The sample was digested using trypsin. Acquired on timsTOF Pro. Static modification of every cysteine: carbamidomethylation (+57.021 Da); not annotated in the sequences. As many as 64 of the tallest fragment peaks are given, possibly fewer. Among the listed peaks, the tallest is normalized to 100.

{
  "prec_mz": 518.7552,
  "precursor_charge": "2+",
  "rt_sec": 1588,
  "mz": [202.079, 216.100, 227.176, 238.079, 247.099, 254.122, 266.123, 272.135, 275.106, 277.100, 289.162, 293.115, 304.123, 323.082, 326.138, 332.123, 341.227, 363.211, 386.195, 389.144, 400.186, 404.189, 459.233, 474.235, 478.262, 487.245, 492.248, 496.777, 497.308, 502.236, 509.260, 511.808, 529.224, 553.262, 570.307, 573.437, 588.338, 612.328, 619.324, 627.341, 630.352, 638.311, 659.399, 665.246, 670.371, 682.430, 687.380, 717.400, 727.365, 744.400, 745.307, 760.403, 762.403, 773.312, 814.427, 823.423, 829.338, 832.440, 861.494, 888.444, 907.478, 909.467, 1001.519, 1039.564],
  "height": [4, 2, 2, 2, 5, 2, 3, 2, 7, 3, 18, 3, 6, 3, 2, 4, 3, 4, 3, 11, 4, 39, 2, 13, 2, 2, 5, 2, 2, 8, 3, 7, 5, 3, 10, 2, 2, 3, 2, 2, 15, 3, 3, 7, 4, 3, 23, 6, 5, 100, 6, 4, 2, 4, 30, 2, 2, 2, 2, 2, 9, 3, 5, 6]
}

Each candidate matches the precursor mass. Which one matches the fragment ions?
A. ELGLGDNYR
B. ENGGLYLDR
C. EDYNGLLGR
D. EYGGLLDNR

Selected: D, EYGGLLDNR. Matched b and y ions stand at 1 for A, 1 for B, 1 for C and 6 for D.

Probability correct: 99%
Explained peaks: y2 (289.162), y3 (404.189), y5 (630.352), y6 (687.380), y7 (744.400), b2 (293.115), y2-17 (272.135), y7-17 (727.365), b2-18 (275.106), b3-18 (332.123), b4-18 (389.144), b5-18 (502.236), int(LL) (227.176)